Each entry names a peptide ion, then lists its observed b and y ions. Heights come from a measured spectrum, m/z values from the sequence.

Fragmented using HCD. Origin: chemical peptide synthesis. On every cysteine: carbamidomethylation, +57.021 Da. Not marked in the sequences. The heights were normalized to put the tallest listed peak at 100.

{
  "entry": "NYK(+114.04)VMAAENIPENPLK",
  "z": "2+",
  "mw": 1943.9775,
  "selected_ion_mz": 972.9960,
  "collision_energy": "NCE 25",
  "peakList": [[147.11, 5, "y1"], [357.25, 17, "y3"], [471.29, 11, "y4"], [520.25, 55, "b3"], [619.32, 42, "b4"], [697.39, 100, "y6"], [750.36, 26, "b5"], [810.47, 13, "y7"], [821.40, 26, "b6"], [834.44, 38, "y14^2+"], [892.43, 16, "b7"], [915.97, 21, "y15^2+"], [924.51, 17, "y8"], [1021.48, 7, "b8"], [1053.56, 35, "y9"], [1124.59, 53, "y10"], [1195.63, 55, "y11"], [1248.60, 62, "b10"], [1326.67, 95, "y12"], [1425.74, 60, "y13"], [1588.74, 6, "b13"]]
}

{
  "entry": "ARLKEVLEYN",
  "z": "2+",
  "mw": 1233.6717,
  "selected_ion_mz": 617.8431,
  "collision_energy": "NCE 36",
  "peakList": [[133.06, 68, "y1"], [228.15, 7, "b2"], [296.12, 43, "y2"], [341.23, 4, "b3"], [349.22, 10, "b6^2+"], [405.76, 5, "b7^2+"], [469.32, 17, "b4"], [470.28, 7, "b8^2+"], [551.82, 4, "b9^2+"], [598.37, 43, "b5"], [697.44, 43, "b6"], [810.52, 42, "b7"], [939.56, 100, "b8"], [1102.63, 7, "b9"]]
}

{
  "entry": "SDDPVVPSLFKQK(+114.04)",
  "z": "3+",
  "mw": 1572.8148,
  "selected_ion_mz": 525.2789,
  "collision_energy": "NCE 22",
  "peakList": [[131.08, 1, "y1^2+"], [203.07, 36, "b2"], [261.16, 4, "y1"], [318.09, 52, "b3"], [332.69, 6, "y4^2+"], [389.23, 4, "y5^2+"], [415.15, 5, "b4"], [481.28, 94, "y7^2+"], [514.21, 19, "b5"], [517.31, 8, "y3"], [530.81, 18, "y8^2+"], [580.35, 6, "y9^2+"], [613.28, 34, "b6"], [628.87, 100, "y10^2+"], [664.38, 26, "y4"], [686.39, 44, "y11^2+"], [743.90, 4, "y12^2+"], [777.46, 5, "y5"], [797.37, 5, "b8"], [864.49, 6, "y6"], [910.45, 2, "b9"], [961.55, 47, "y7"], [1060.61, 3, "y8"]]
}

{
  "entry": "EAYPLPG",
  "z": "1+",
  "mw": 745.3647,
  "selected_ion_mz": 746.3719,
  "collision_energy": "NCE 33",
  "peakList": [[173.09, 100, "y2"], [201.09, 14, "b2"], [286.18, 3, "y3"], [364.15, 12, "b3"], [383.23, 12, "y4"], [461.20, 12, "b4"], [546.29, 10, "y5"], [574.29, 3, "b5"]]
}

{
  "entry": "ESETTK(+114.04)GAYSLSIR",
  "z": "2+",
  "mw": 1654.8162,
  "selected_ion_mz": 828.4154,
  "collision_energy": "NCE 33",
  "peakList": [[175.12, 8, "y1"], [217.08, 4, "b2"], [288.20, 3, "y2"], [346.12, 3, "b3"], [375.24, 10, "y3"], [447.17, 2, "b4"], [488.32, 6, "y4"], [554.81, 6, "y9^2+"], [575.35, 16, "y5"], [605.33, 4, "y10^2+"], [655.86, 2, "y11^2+"], [738.41, 22, "y6"], [790.36, 1, "b6"], [809.45, 16, "y7"], [866.47, 100, "y8"], [1108.61, 28, "y9"], [1209.66, 17, "y10"], [1310.71, 9, "y11"], [1439.75, 2, "y12"]]
}

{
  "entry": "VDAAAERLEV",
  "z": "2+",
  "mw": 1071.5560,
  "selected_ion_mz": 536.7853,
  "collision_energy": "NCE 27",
  "peakList": [[118.09, 10, "y1"], [215.10, 100, "b2"], [247.13, 4, "y2"], [286.14, 62, "b3"], [357.18, 20, "b4"], [358.70, 2, "y6^2+"], [360.21, 1, "y3"], [394.22, 2, "y7^2+"], [413.72, 2, "b8^2+"], [428.21, 5, "b5"], [429.74, 7, "y8^2+"], [478.25, 10, "b9^2+"], [487.25, 1, "y9^2+"], [516.31, 11, "y4"], [645.36, 32, "y5"], [713.36, 6, "b7"], [716.39, 81, "y6"], [787.43, 48, "y7"], [826.44, 9, "b8"], [858.47, 69, "y8"], [955.48, 10, "b9"], [973.49, 35, "y9"]]
}

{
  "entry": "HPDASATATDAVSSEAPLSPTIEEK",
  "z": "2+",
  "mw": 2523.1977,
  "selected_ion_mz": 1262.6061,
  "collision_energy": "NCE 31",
  "peakList": [[147.11, 5, "y1"], [235.12, 76, "b2"], [276.16, 13, "y2"], [350.15, 9, "b3"], [405.20, 17, "y3"], [421.18, 10, "b4"], [508.22, 6, "b5"], [518.28, 12, "y4"], [569.26, 8, "b12^2+"], [579.25, 9, "b6"], [612.78, 2, "b13^2+"], [619.33, 4, "y5"], [680.30, 7, "b7"], [716.38, 100, "y6"], [751.34, 10, "b8"], [756.33, 4, "b16^2+"], [803.41, 42, "y7"], [804.86, 2, "b17^2+"], [852.38, 7, "b9"], [861.40, 1, "b18^2+"], [916.50, 5, "y8"], [967.41, 19, "b10"], [1013.55, 88, "y9"], [1038.45, 11, "b11"], [1084.59, 26, "y10"], [1137.52, 25, "b12"], [1145.55, 1, "y23^2+"], [1194.08, 9, "y24^2+"], [1213.63, 7, "y11"], [1224.55, 7, "b13"], [1300.66, 10, "y12"], [1311.58, 2, "b14"], [1387.70, 26, "y13"], [1440.62, 13, "b15"], [1486.76, 8, "y14"], [1511.66, 38, "b16"], [1557.80, 14, "y15"], [1608.71, 1, "b17"], [1672.83, 6, "y16"], [1721.80, 9, "b18"], [1773.88, 8, "y17"], [1808.83, 13, "b19"], [1844.91, 5, "y18"], [1945.96, 4, "y19"]]
}

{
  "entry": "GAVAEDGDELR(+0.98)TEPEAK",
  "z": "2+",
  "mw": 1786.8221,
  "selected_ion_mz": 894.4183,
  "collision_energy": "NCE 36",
  "peakList": [[129.07, 3, "b2"], [147.11, 5, "y1"], [218.15, 28, "y2"], [228.13, 54, "b3"], [299.17, 12, "b4"], [347.19, 4, "y3"], [428.21, 2, "b5"], [444.25, 100, "y4"], [543.24, 1, "b6"], [573.29, 12, "y5"], [674.34, 40, "y6"], [715.29, 1, "b8"], [745.34, 1, "y13^2+"], [831.42, 4, "y7"], [844.33, 2, "b9"], [944.50, 3, "y8"], [1073.55, 1, "y9"], [1245.60, 2, "y11"], [1344.59, 2, "b13"], [1360.62, 2, "y12"]]
}

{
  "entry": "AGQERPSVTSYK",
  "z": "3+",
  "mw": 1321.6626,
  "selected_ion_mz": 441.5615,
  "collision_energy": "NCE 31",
  "peakList": [[129.07, 19, "b2"], [147.11, 21, "y1"], [249.63, 1, "y4^2+"], [257.12, 2, "b3"], [310.18, 10, "y2"], [391.21, 2, "y7^2+"], [397.21, 11, "y3"], [469.26, 11, "y8^2+"], [498.26, 13, "y4"], [533.78, 40, "y9^2+"], [542.27, 2, "b5"], [597.32, 4, "y5"], [597.81, 37, "y10^2+"], [626.32, 100, "y11^2+"], [684.36, 4, "y6"], [726.35, 2, "b7"], [781.41, 8, "y7"]]
}

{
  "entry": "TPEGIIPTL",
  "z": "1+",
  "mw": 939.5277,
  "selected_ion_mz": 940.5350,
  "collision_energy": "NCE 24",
  "peakList": [[330.20, 9, "y3"], [385.17, 2, "b4"], [443.29, 9, "y4"], [498.26, 22, "b5"], [611.34, 100, "b6"], [708.39, 2, "b7"], [809.44, 3, "b8"]]
}

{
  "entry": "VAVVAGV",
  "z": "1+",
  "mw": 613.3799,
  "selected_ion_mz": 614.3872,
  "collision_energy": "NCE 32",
  "peakList": [[118.09, 3, "y1"], [171.11, 18, "b2"], [175.11, 6, "y2"], [246.14, 13, "y3"], [270.18, 100, "b3"], [345.21, 6, "y4"], [369.25, 19, "b4"], [440.29, 5, "b5"], [497.31, 3, "b6"]]
}

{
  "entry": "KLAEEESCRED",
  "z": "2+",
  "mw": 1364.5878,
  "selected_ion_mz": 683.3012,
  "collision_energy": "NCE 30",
  "peakList": [[242.19, 16, "b2"], [313.22, 7, "b3"], [419.19, 3, "y3"], [442.27, 6, "b4"], [527.19, 2, "y8^2+"], [552.26, 6, "b9^2+"], [562.71, 1, "y9^2+"], [571.31, 5, "b5"], [579.22, 4, "y4"], [616.78, 14, "b10^2+"], [619.25, 3, "y10^2+"], [666.25, 19, "y5"], [700.35, 5, "b6"], [795.29, 20, "y6"], [924.34, 33, "y7"], [1053.38, 31, "y8"], [1124.42, 100, "y9"], [1237.50, 47, "y10"]]
}